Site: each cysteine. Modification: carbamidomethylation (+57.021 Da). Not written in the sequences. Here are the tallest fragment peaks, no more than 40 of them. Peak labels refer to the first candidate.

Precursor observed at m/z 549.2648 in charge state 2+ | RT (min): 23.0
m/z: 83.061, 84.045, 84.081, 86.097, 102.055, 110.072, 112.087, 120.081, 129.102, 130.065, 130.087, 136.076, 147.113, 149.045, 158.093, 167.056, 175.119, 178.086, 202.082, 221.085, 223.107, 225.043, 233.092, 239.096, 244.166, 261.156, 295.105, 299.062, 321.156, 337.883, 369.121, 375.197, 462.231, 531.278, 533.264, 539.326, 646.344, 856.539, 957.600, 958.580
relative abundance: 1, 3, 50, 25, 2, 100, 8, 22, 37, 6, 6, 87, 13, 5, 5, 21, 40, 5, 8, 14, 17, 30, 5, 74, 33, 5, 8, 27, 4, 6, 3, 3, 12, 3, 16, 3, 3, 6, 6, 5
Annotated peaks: 136.076 is immonium Y | 84.081 is immonium K-NH3 | 129.102 is y1-H2O | 86.097 is immonium L/I | 223.107 is a2 | 533.264 is y5 | 147.113 is y1 | 462.231 is y4 | 130.087 is y1-NH3 | 233.092 is b2-H2O | 261.156 is y2 | 375.197 is y3 | 646.344 is y6
Call: YSSNLASNNK
Probability correct: 99%
Modified residues: none
Theoretical neutral mass: 1096.5149 Da
Mass error: +0.1 ppm
Explained intensity: 38%
Cleavages seen: 6 of 9
Measured neutral mass: 1096.515 Da

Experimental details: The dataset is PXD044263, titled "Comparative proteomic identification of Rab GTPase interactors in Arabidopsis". The analysed material came from Arabidopsis thaliana. Conditions of this sample: strain: Col-0; material: roots; treatment: naphthyl acetic acid; dose: 5 µM; time: 3 days after treatment (17 days growth); medium: 0.3x Murashige and Skoog, 1% sucrose, liquid; extract: anti-GFP co-immunoprecipitation of crosslinked microsomes. Protein cleavage by trypsin. The data come from Q Exactive.